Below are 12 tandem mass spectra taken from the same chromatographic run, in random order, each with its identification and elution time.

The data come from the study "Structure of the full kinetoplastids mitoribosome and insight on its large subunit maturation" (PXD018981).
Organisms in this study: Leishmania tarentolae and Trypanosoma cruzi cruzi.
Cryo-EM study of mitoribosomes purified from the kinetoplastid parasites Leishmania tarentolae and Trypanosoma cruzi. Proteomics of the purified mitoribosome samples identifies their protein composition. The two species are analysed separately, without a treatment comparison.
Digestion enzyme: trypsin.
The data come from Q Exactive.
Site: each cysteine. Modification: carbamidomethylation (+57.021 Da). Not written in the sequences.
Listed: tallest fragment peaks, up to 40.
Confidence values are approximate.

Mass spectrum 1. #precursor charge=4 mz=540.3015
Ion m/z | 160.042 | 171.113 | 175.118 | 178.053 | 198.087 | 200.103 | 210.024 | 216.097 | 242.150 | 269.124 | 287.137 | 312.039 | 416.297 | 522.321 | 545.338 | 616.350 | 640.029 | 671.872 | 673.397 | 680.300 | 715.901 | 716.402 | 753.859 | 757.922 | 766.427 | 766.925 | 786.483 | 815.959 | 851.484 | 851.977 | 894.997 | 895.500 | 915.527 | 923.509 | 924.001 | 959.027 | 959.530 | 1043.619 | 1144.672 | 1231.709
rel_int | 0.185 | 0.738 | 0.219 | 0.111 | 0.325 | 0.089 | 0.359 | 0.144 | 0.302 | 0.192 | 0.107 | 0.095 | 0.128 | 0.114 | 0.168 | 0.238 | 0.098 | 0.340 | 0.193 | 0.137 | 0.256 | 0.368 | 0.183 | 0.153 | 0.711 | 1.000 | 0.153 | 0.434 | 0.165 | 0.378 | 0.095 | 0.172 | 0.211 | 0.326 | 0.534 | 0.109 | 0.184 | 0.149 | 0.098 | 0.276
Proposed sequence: VAAAGSAVTAQSTKEIQEIKR
Confidence: 0.99
Peak annotations: 766.925: y13++ M+1 | 171.113: b2 | 766.427: y13++ | 815.959: y14++ | 716.402: y12++ M+1 | 671.872: y11-NH3++ | 923.509: y17++ | 198.087: internal QS-H2O | 242.150: b3 | 1231.709: y10 | 715.901: y12++ | 616.350: y10++ | 175.118: y1 | 915.527: y7 | 673.397: y5 | 269.124: internal AQS-H2O | 959.530: y18++ M+1 | 895.500: y16++ M+1 | 545.338: y4 | 851.484: y15++ | 786.483: y6 | 757.922: y13-NH3++ | 1043.619: y8 | 216.097: internal QS | 416.297: y3 | 522.321: y8++ | 959.027: y18++ | 287.137: internal AQS | 1144.672: y9 | 894.997: y16++ | 200.103: internal AQ
Recorded at 73.7 min

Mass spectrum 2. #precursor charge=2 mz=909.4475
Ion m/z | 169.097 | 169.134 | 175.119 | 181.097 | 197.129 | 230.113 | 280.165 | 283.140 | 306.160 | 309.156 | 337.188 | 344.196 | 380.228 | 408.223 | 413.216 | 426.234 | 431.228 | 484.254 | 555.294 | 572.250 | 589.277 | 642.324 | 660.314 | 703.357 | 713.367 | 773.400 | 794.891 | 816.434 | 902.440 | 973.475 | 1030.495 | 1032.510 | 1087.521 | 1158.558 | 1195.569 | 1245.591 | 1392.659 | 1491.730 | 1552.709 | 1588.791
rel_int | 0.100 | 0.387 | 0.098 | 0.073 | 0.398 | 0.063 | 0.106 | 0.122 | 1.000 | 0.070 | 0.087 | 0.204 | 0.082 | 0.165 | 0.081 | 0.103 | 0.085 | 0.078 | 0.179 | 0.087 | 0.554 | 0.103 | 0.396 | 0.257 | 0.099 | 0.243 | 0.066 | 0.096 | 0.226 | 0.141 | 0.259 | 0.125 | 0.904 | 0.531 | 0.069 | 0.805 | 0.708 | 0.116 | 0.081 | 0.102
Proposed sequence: AGTPVFSAGGAEIAPADMR
Confidence: 0.99
Peak annotations: 306.160: y2 | 1087.521: y11 | 1245.591: y13 | 1392.659: y14 | 589.277: y5 | 197.129: internal PV | 660.314: y6 | 169.134: internal PV-CO | 1030.495: y10 | 773.400: y7 | 902.440: y8 | 344.196: internal PVF | 555.294: b6-H2O | 408.223: b5-H2O | 973.475: y9 | 1491.730: y15 | 642.324: b7-H2O | 426.234: b5 | 1588.791: y16 | 169.097: internal AP | 713.367: b8-H2O | 175.119: y1 | 572.250: y5-NH3 | 431.228: internal PVFS | 309.156: b4-H2O | 794.891: y16++ | 230.113: b3
Recorded at 107.6 min

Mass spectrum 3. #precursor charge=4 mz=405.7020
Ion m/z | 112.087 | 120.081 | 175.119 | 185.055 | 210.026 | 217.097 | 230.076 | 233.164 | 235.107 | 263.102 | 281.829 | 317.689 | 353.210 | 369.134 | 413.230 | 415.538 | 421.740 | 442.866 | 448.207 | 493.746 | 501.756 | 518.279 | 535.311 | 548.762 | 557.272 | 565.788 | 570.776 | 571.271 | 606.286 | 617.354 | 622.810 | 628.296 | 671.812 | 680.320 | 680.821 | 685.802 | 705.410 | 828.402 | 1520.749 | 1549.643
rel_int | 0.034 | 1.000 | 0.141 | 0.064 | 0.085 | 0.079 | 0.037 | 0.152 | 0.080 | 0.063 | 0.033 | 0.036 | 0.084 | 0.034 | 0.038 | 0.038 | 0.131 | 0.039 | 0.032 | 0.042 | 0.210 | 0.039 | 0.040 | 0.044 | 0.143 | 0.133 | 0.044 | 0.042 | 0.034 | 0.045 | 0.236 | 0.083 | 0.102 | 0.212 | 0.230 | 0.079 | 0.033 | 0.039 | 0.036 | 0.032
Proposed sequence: LFDNQCHAVFGRR
Confidence: 0.99
Peak annotations: 120.081: imm(F) | 622.810: y10++ | 680.821: y11++ M+1 | 680.320: y11++ | 501.756: y8++ | 233.164: a2 | 557.272: y9-NH3++ | 175.119: y1 | 565.788: y9++ | 421.740: y7++ | 671.812: y11-NH3++ | 353.210: y6++ | 235.107: internal FD-CO | 263.102: internal FD | 617.354: y5-NH3 | 535.311: y4 | 518.279: y4-NH3 | 415.538: y10+++ | 413.230: y7-NH3++ | 230.076: internal DN | 317.689: y5++ | 112.087: imm(R-NH3) | 369.134: internal CHA | 705.410: y6
Recorded at 74.1 min

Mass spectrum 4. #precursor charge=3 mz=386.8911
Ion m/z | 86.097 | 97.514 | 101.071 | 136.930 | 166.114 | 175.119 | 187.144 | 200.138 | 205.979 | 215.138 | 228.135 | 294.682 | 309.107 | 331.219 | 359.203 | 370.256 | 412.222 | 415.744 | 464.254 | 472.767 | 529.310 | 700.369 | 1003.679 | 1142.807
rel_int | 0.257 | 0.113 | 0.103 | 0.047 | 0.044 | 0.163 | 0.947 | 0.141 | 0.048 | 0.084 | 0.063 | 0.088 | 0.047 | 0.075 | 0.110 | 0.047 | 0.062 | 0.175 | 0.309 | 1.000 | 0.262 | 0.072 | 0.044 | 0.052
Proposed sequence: TLNIEKERR
Confidence: 0.99
Peak annotations: 472.767: y7++ | 187.144: a2 | 464.254: y7-NH3++ | 529.310: y8++ | 86.097: imm(L/I) | 415.744: y6++ | 175.119: y1 | 200.138: internal LN-CO | 359.203: y5++ | 294.682: y4++ | 215.138: b2 | 331.219: y2 | 700.369: y5-NH3 | 228.135: internal LN | 166.114: y2++
Recorded at 29.5 min

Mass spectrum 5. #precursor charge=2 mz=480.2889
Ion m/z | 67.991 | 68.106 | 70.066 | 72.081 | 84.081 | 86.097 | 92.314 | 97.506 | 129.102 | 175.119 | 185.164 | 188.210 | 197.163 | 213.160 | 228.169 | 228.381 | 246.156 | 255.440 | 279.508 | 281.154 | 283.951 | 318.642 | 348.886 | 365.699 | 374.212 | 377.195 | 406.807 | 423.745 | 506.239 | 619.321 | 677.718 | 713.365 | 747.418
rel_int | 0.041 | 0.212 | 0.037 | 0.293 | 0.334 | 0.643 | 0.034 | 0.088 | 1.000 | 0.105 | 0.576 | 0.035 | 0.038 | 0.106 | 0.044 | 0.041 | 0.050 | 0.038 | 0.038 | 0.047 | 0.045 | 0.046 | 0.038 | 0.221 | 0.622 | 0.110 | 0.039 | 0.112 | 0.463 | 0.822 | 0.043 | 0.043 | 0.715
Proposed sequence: LVKLEMAR
Confidence: 0.99
Peak annotations: 619.321: y5 | 747.418: y6 | 86.097: imm(L/I) | 374.212: y6++ | 185.164: a2 | 506.239: y4 | 84.081: imm(K-NH3) | 72.081: imm(V) | 365.699: y6-NH3++ | 423.745: y7++ | 377.195: y3 | 213.160: b2 | 175.119: y1 | 246.156: y2 | 228.169: internal VK
Recorded at 56.9 min

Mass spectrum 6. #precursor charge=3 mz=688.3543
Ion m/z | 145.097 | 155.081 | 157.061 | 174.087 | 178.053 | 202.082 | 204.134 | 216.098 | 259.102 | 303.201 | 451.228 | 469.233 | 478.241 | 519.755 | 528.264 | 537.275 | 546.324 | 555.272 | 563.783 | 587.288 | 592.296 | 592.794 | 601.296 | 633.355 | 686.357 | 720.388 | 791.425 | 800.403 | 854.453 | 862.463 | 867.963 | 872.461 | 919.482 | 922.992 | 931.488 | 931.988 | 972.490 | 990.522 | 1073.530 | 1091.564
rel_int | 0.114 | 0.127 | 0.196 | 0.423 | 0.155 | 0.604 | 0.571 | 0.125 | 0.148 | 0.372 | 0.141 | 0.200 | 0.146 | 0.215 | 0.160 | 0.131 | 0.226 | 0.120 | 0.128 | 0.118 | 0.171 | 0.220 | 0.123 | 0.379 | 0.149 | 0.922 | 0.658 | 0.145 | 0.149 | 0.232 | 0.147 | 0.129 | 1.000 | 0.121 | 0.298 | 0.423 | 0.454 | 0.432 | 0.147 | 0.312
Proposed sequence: NSGATRVNTATAGAASSGSVVGK
Confidence: 0.99
Peak annotations: 919.482: y11 | 720.388: y8 | 791.425: y9 | 202.082: b2 | 204.134: y2 | 972.490: b10 | 990.522: y12 | 931.988: y21++ M+1 | 174.087: a2 | 633.355: y7 | 303.201: y3 | 1091.564: y13 | 931.488: y21++ | 862.463: y10 | 546.324: y6 | 592.794: b13-H2O++ M+1 | 592.296: b13-H2O++ | 528.264: b11-H2O++ | 686.357: b7 | 259.102: b3 | 1073.530: b11 | 800.403: b8 | 451.228: b9++ | 537.275: b11++ | 563.783: b12-H2O++ | 216.098: internal NT | 601.296: b13++ | 587.288: b6
Recorded at 50.0 min

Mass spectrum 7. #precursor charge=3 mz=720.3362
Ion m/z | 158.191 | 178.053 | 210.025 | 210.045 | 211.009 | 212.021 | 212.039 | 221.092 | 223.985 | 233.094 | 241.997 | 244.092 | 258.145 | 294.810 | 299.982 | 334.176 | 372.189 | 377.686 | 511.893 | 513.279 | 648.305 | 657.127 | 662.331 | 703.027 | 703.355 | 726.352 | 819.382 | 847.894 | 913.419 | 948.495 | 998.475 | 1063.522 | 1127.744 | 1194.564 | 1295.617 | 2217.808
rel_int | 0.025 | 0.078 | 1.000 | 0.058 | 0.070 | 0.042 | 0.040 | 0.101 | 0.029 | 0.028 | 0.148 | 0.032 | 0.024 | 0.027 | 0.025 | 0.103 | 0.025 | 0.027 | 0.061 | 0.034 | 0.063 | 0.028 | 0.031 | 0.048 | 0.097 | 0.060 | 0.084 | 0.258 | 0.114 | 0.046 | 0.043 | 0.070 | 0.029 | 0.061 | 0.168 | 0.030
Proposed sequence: YGLMGGEGVTMDSAKMQQQK
Confidence: 0.99
Peak annotations: 847.894: y16++ | 1295.617: y11 | 913.419: y17++ | 334.176: b3 | 221.092: b2 | 819.382: y15++ | 1063.522: y9 | 648.305: y11++ | 1194.564: y10 | 726.352: y13++ | 948.495: y8 | 998.475: y19++ | 513.279: y4-H2O | 244.092: internal GGE | 662.331: y5 | 258.145: y2-NH3
Recorded at 90.7 min

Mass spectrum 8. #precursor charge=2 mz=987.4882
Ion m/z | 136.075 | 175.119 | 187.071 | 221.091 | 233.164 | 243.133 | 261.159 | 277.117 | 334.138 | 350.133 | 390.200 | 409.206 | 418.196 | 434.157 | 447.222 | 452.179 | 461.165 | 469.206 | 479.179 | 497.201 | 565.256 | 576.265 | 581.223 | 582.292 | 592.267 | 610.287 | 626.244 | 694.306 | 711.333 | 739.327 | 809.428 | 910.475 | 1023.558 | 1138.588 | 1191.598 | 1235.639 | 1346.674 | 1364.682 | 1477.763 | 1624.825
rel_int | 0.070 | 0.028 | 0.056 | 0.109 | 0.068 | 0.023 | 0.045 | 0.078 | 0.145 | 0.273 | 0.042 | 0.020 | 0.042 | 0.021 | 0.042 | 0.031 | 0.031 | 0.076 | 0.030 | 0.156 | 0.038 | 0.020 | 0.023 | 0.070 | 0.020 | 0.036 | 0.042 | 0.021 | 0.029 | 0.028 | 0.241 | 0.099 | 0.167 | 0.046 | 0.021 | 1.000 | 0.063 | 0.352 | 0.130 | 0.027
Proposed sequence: YGEFIEPDLTPFSGVFR
Confidence: 0.99
Peak annotations: 1235.639: y11 | 1364.682: y12 | 350.133: b3 | 809.428: y7 | 1023.558: y9 | 497.201: b4 | 334.138: internal GEF | 1477.763: y13 | 221.091: b2 | 910.475: y8 | 277.117: internal EF | 469.206: a4 | 582.292: a5 | 136.075: imm(Y) | 233.164: internal FI-CO | 1346.674: y12-H2O | 187.071: internal GE | 1138.588: y10 | 261.159: internal FI | 390.200: internal EFI | 447.222: internal GEFI | 610.287: b5 | 711.333: a6 | 175.119: y1 | 739.327: b6 | 1624.825: y14 | 243.133: internal IE
Recorded at 138.5 min

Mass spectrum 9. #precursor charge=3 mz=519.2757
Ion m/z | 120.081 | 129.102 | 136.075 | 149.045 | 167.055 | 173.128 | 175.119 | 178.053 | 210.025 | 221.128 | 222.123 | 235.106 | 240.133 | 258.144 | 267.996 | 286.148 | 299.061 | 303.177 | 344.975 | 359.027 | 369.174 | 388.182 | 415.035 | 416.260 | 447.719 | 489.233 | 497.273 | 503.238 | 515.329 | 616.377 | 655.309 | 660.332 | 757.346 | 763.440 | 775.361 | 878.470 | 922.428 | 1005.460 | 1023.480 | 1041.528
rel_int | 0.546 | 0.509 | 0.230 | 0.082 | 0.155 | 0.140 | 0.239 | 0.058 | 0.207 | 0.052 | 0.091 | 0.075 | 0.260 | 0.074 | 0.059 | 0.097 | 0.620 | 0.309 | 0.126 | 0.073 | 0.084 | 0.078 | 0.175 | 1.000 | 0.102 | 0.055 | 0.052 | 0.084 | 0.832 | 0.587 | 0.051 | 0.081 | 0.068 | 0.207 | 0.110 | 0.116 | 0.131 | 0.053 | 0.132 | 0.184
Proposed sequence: EKEKYDFTVLQR
Confidence: 0.99
Peak annotations: 416.260: y3 | 515.329: y4 | 616.377: y5 | 120.081: imm(F) | 303.177: y2 | 240.133: b2-H2O | 175.119: y1 | 136.075: imm(Y) | 763.440: y6 | 1041.528: y8 | 1023.480: b8-H2O | 922.428: b7-H2O | 878.470: y7 | 775.361: b6-H2O | 286.148: y2-NH3 | 369.174: b3-H2O | 660.332: b5-H2O | 388.182: b6-H2O++ | 258.144: b2 | 497.273: b4-H2O
Recorded at 76.2 min

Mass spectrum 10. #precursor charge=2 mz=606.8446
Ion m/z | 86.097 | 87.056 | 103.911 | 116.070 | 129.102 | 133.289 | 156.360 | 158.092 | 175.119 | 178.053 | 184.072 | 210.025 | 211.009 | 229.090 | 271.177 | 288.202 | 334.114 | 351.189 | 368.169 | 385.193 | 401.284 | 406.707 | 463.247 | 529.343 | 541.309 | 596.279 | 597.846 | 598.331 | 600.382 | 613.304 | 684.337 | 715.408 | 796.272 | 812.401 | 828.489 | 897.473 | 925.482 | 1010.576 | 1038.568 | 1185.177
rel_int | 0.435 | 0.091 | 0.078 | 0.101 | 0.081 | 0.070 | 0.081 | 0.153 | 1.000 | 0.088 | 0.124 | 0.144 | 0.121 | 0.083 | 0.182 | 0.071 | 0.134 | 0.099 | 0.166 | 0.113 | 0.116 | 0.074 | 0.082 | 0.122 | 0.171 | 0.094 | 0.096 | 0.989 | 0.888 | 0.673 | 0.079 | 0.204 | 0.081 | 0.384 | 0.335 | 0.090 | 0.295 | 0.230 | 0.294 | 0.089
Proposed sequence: NNRLDAQLLR
Confidence: 0.99
Peak annotations: 175.119: y1 | 598.331: precursor-NH3++ | 600.382: y5 | 613.304: b5 | 86.097: imm(L/I) | 812.401: b7 | 828.489: y7 | 925.482: b8 | 1038.568: b9 | 1010.576: a9 | 715.408: y6 | 271.177: y2-NH3 | 541.309: y9-NH3++ | 368.169: b3-NH3 | 158.092: y1-NH3 | 529.343: y4 | 401.284: y3 | 385.193: b3 | 596.279: b5-NH3 | 87.056: a1 | 229.090: b2 | 463.247: b8++ | 684.337: b6 | 406.707: b7++ | 288.202: y2
Recorded at 66.9 min

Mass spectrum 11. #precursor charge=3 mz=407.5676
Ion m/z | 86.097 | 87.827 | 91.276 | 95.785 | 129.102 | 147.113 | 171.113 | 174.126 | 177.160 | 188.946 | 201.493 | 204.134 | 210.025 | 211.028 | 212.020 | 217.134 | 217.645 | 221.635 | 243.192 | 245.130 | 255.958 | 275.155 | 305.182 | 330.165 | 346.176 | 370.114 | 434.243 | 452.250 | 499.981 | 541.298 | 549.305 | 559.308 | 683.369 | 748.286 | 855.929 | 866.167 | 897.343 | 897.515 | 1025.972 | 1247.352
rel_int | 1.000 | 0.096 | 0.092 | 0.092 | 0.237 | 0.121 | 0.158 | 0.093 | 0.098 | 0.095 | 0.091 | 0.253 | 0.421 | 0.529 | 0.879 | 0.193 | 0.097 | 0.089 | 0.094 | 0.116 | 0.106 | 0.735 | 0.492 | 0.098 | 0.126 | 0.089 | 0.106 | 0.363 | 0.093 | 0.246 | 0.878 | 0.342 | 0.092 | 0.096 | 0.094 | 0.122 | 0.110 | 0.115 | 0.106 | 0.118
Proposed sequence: KTLESLPFTGK
Confidence: 0.99
Peak annotations: 86.097: imm(L/I) | 549.305: y5 | 275.155: y5++ | 305.182: y3 | 452.250: y4 | 559.308: b5 | 204.134: y2 | 541.298: b5-H2O | 129.102: y1-H2O | 217.134: internal PF-CO | 346.176: internal PFT | 147.113: y1 | 245.130: internal PF | 434.243: y4-H2O | 330.165: internal LES
Recorded at 77.9 min

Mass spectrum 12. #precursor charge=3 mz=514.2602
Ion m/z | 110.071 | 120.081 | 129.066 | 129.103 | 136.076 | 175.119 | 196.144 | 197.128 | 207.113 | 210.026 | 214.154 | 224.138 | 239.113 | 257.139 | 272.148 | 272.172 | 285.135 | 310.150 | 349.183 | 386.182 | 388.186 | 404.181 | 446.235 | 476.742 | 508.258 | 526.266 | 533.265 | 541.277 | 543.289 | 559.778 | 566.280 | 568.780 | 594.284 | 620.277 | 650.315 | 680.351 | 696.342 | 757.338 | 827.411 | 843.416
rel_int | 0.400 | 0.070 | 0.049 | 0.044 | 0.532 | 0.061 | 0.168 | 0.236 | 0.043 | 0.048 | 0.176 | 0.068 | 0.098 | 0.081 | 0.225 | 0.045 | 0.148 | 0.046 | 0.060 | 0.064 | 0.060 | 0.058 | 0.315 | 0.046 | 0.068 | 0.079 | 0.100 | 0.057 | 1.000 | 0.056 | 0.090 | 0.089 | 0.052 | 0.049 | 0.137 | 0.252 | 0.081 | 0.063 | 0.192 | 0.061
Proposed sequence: QLYATHFHPPSSR
Confidence: 0.99
Peak annotations: 543.289: y5 | 136.076: imm(Y) | 110.071: imm(H) | 446.235: y4 | 680.351: y6 | 272.148: y5++ | 827.411: y7 | 214.154: a2 | 285.135: internal HF | 650.315: y11++ | 533.265: y9++ | 239.113: internal TH | 568.780: y10++ | 257.139: internal HF-CO | 696.342: b6-H2O | 526.266: y5-NH3 | 120.081: imm(F) | 224.138: b2-H2O | 508.258: precursor-H2O+++ | 386.182: internal THF | 843.416: b7-H2O | 175.119: y1 | 349.183: y3 | 388.186: b3-NH3 | 559.778: y10-H2O++ | 310.150: internal ATH
Recorded at 61.9 min